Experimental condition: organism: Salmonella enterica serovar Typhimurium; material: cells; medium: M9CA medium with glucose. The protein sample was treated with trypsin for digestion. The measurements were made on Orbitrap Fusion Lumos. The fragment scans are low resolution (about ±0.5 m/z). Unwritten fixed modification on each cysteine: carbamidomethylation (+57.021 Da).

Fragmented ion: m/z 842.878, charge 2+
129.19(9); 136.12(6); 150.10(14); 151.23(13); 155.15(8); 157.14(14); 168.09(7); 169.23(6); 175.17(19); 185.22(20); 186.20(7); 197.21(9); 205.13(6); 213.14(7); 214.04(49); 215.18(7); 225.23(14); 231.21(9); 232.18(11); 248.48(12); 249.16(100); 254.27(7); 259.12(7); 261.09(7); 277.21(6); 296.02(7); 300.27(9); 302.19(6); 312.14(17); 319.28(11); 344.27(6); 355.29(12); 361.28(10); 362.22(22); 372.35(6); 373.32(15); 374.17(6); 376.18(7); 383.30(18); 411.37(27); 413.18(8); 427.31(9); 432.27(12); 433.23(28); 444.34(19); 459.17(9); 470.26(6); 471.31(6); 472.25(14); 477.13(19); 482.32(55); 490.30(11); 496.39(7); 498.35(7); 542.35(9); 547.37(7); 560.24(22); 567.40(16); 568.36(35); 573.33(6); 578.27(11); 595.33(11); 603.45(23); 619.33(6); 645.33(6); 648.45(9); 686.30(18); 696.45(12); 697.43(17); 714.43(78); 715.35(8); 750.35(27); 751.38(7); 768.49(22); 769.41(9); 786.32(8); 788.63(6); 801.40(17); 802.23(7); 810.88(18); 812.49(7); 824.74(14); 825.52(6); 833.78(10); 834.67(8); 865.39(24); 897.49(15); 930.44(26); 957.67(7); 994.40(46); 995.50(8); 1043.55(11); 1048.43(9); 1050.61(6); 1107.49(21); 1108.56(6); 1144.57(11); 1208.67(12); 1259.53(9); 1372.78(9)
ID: TM[Oxidation]IDTIEDM[Oxidation]GINSGR 0.99
Elemental formula: C66H113N19O28S2
Calculated mass: 1683.7444 Da
Intensity explained: 36%
Identified fragments: 157.14 -> y1-H2O; 175.17 -> y1; 214.04 -> y2-H2O; 232.18 -> y2; 249.16 -> b2; 302.19 -> y3-NH3; 319.28 -> y3; 344.27 -> b3-H2O; 362.22 -> b3; 433.23 -> y4; 459.17 -> b4-H2O; 477.13 -> b4; 560.24 -> b5-H2O; 578.27 -> b5; 603.45 -> y6; 750.35 -> y7; 751.38 -> y7 isotope; 833.78 -> precursor-H2O 2+; 865.39 -> y8; 994.40 -> y9; 995.50 -> y9 isotope; 1107.49 -> y10; 1108.56 -> y10 isotope; 1208.67 -> y11